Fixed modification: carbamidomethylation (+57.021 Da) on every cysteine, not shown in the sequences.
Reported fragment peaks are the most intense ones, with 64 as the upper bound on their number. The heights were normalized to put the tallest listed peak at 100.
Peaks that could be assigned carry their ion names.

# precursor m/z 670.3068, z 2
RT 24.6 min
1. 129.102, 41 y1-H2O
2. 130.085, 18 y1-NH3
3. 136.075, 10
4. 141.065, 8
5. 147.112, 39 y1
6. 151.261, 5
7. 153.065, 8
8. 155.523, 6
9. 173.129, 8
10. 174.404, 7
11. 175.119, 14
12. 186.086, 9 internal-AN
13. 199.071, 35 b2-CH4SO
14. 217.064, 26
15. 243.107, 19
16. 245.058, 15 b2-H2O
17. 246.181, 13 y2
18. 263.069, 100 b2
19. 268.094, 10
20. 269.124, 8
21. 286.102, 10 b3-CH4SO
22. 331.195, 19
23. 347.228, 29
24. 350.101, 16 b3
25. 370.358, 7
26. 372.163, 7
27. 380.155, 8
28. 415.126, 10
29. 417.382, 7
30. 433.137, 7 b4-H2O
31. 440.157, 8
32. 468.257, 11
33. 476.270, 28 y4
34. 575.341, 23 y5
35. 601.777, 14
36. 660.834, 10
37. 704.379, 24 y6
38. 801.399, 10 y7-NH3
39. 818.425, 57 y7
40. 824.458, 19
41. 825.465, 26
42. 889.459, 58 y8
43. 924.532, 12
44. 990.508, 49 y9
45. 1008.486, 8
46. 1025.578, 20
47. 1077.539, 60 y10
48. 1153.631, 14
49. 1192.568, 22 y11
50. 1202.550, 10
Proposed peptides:
#1 M[Oxidation]DSTANEVE[Methyl]SVK (prob. 40%)

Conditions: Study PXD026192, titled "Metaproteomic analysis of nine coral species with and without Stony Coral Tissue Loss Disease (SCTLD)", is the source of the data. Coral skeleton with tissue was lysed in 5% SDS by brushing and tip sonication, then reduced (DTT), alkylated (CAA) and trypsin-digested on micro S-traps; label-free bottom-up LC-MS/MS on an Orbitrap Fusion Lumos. The proteins were cleaved with trypsin. Mass spectrometer used: Orbitrap Fusion Lumos.